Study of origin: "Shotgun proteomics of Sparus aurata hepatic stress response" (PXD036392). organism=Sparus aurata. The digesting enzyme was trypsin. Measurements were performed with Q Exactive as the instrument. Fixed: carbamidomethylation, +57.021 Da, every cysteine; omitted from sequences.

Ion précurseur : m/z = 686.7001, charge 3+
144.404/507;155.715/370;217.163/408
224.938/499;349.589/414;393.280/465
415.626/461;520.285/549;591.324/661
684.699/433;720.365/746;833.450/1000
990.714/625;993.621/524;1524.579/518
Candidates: {"VQEQGSVVDAVILEAPFTR": "60%"}
Annotation:
y4	520.285
y5	591.324
y6	720.365
y7	833.450